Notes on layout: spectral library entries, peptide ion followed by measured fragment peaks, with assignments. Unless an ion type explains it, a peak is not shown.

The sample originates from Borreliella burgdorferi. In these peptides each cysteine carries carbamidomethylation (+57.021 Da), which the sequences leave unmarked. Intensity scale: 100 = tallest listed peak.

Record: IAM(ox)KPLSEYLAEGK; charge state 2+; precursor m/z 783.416
129.102 23 y1-H2O
157.134 4 a2
185.129 11 b2
204.135 16 y2
219.080 8 int AM(ox)
276.138 18 int M(ox)K
315.167 8 y3-H2O
332.165 8 b3
333.178 7 y3
347.175 5 int AM(ox)K
396.261 6 b4-CH4SO
404.215 11 y4
427.219 4 int PLSE
517.299 7 y5
590.283 7 int PLSEY
617.839 6 y11++
680.363 6 y6
691.357 3 y12++
694.875 4 y13-CH4SO++
703.368 7 int PLSEYL
726.875 5 y13++
751.418 16 precursor-CH4SO++
774.405 6 precursor-H2O++
809.406 3 y7
886.470 3 b8
896.437 12 y8
985.536 3 b9-CH4SO
1009.521 6 y9
1049.536 6 b9
1088.563 6 y10-H2O
1106.574 100 y10
1234.668 14 y11
1317.703 3 y12-CH4SO
Chance of being right: 99%

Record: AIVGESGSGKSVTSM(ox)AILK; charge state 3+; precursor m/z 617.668
129.102 52 y1-H2O
130.086 16 y1-NH3
147.113 27 y1
157.097 6 int VG
157.134 100 a2
185.129 57 b2
186.124 8 int GK
187.071 7 int GE
260.197 23 y2
286.140 6 int VGE
647.856 7 y13++
659.373 7 y14-CH4SO++
678.388 5 y6
691.373 12 y14++
715.438 8 y7-CH4SO
752.407 20 y16-CH4SO++
755.893 6 y15++
779.435 11 y7
784.406 28 y16++
801.940 21 y17-CH4SO++
825.433 6 y17-NH3++
833.940 29 y17++
878.506 6 y8
901.539 9 y9-CH4SO
965.536 17 y9
1150.652 7 y11
Chance of being right: 99%